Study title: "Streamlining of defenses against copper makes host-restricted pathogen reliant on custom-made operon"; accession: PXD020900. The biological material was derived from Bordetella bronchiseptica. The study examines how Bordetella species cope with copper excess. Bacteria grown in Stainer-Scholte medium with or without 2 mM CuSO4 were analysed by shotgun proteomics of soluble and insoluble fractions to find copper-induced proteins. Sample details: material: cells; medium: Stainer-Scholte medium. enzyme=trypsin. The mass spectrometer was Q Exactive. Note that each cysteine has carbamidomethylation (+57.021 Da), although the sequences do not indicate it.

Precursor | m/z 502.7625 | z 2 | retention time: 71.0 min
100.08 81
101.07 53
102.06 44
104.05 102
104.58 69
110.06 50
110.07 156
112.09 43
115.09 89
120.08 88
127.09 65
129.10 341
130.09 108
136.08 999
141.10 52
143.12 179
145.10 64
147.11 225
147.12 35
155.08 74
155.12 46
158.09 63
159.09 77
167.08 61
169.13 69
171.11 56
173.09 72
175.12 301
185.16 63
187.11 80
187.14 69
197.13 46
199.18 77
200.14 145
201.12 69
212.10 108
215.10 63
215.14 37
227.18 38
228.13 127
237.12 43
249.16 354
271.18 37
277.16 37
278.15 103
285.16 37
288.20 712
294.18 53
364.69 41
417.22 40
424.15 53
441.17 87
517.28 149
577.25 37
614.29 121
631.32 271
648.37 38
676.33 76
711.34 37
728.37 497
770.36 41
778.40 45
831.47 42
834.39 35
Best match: IYPNGGDIR
Conf.: 99%
Modifications: none
Calculated monoisotopic mass: 1003.5087 Da
Mass error: +1.7 ppm
Share of listed intensity explained: 51%
Cleavages seen: 5 of 8
Taxon: Bordetella bronchiseptica
Order not fixed by the main ion series: I1-Y2, G5-D7
Marked peaks:
ion	m/z
y1	175.12
y2	288.20
y5	517.28
y6	631.32
y7	728.37
y7^2	364.69
b2	277.16
y1-NH3	158.09
y2-NH3	271.18
y6-NH3	614.29
y7-NH3	711.34
a2	249.16
int PN	212.10
int PNGGD	441.17
imm R-NH3	112.09
imm Y	136.08